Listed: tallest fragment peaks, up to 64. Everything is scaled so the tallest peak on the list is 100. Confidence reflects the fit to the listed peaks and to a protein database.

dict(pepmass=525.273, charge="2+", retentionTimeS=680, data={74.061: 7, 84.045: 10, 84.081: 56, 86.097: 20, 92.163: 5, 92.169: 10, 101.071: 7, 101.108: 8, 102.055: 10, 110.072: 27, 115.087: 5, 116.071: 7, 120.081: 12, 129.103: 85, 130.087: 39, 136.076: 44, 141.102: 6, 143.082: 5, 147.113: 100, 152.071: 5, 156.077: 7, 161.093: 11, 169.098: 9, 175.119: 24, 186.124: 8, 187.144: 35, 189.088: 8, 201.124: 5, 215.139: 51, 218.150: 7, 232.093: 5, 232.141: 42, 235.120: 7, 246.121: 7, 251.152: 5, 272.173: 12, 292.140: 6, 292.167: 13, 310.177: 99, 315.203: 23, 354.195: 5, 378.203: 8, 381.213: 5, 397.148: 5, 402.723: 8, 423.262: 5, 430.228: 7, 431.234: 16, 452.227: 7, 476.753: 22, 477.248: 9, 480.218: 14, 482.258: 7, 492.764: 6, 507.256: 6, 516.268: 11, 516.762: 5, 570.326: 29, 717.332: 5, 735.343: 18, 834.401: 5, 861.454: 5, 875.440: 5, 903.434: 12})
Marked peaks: 147.113 (y1), 129.103 (y1-H2O), 84.081 (Imm-K-NH3), 130.087 (y1-NH3), 570.326 (y6), 110.072 (Imm-H), 315.203 (y3), 735.343 (b8), 431.234 (y9^2), 480.218 (b5), 903.434 (b10), 516.268 (precursor-H2O^2), 161.093 (a2), 101.108 (Imm-K), 189.088 (b2), 402.723 (y8^2), 452.227 (a5), 218.150 (y2), 74.061 (Imm-T), 292.140 (GPH internal), 875.440 (a10), 201.124 (y2-NH3), 717.332 (b8-H2O), 354.195 (y7^2), 861.454 (y9), 516.762 (precursor-NH3^2)
Potential peptides:
  STGPHPSAPAK (0.99)
Modified residues: none
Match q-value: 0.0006
Protein's organism: Mus musculus
Neutral mass: 1048.531 Da

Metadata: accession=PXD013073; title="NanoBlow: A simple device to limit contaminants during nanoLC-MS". Sample: Mus musculus. The peptides come from proteins digested with trypsin. Fragmentation: HCD; instrument: Q Exactive.